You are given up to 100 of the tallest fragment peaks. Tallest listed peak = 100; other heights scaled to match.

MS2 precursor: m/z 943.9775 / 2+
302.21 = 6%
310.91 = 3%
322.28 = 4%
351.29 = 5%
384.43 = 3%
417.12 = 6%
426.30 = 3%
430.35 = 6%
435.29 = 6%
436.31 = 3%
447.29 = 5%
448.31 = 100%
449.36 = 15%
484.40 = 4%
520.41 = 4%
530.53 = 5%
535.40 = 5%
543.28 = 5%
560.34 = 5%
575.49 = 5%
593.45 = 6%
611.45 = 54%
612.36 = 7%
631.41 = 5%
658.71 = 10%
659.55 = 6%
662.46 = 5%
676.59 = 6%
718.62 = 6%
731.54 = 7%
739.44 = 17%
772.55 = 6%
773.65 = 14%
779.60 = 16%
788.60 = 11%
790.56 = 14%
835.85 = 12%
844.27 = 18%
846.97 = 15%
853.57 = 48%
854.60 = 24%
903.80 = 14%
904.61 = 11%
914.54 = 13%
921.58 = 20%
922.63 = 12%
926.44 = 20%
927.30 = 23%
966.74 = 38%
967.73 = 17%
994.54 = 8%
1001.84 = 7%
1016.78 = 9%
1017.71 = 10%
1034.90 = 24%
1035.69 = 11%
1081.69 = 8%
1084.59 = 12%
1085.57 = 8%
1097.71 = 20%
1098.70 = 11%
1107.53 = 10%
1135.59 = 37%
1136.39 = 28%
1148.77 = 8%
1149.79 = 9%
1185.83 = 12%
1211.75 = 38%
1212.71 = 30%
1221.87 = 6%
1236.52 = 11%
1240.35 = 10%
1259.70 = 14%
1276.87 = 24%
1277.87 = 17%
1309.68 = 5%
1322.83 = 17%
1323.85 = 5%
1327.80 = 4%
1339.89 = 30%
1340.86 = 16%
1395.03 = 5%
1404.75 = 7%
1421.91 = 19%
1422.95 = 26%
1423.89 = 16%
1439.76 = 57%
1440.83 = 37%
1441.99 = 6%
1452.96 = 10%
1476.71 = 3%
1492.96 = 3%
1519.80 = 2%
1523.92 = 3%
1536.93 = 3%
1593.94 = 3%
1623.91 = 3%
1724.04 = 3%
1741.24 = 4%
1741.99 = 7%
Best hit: LSYALQNMLNQYPGFK (confidence 99%)
PTMs: none
Calculated monoisotopic mass: 1885.9397 Da
Bonds covered: 13 of 15
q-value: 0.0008
From protein: Aerobactin biosynthesis IucA/IucC family protein (NWMN_2080, A0A0H3K9W0)
Neutral mass: 1885.940 Da
Explained peaks:
  351.29 y3 +GFK
  448.31 y4 +P
  611.45 y5 +Y
  739.44 y6 +Q
  853.57 y7 +N
  966.74 y8 +L
  1097.71 y9 +M
  1211.75 y10 +N
  1339.89 y11 +Q
  1452.96 y12 +L
  1523.92 y13 +A
  844.27 y14 2+ +Y
  435.29 b4
  676.59 b6 +LQ
  790.56 b7 +N
  921.58 b8 +M
  1034.90 b9 +L
  1148.77 b10 +N
  1276.87 b11 +Q
  1439.76 b12 +Y
  1536.93 b13 +P
  1593.94 b14 +G
  430.35 y4-H2O
  593.45 y5-H2O
  1322.83 y11-NH3
  530.53 b5-H2O
  772.55 b7-H2O
  773.65 b7-NH3
  1016.78 b9-H2O
  1017.71 b9-NH3
  1259.70 b11-NH3
  1421.91 b12-H2O
  1422.95 b12-NH3
  1519.80 b13-NH3
  1724.04 b15-NH3
  520.41 a5
  449.36 y4 isotope
  612.36 y5 isotope
  854.60 y7 isotope
  922.63 b8 isotope
  967.73 y8 isotope
  1098.70 y9 isotope
  1212.71 y10 isotope
  1277.87 b11 isotope
  1323.85 y11-NH3 isotope
  1340.86 y11 isotope
  1423.89 b12-NH3 isotope
  1440.83 b12 isotope

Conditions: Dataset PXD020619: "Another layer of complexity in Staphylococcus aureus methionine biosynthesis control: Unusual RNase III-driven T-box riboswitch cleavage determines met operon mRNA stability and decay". This sample is of Staphylococcus aureus subsp. aureus str. Newman origin. Protease: trypsin. Low-resolution MS/MS; allow 0.5 m/z on fragment masses.